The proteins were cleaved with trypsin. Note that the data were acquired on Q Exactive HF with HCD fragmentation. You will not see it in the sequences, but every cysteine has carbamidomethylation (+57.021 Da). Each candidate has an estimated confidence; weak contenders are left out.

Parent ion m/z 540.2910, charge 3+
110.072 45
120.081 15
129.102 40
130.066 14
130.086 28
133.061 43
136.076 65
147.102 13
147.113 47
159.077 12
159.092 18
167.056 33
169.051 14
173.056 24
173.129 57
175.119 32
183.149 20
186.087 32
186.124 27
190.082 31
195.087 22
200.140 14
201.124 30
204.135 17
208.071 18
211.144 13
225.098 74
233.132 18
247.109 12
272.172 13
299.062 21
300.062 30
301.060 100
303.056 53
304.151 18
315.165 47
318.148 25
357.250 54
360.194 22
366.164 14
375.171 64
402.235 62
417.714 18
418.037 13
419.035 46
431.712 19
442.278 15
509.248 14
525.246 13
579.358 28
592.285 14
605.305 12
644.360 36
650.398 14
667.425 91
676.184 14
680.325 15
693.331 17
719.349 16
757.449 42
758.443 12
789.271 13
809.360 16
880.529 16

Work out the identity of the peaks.
y1 +K at 147.113; y3 +PI at 357.250; y6 +TGE at 644.360; y7 +I at 757.449; b2 +SH at 225.098; b6 2+ at 318.148; b7 2+ +N at 375.171; b8 2+ +I at 431.712; y1-H2O at 129.102; y1-NH3 at 130.086; b7-H2O 2+ at 366.164; Imm-H at 110.072

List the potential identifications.
1. SHSVSHNIITGEPIK [high, 99%]

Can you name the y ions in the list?
y1, y3, y6 and y7.

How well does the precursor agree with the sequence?
Calculation gives m/z 540.2898, hence an error of +2.3 ppm.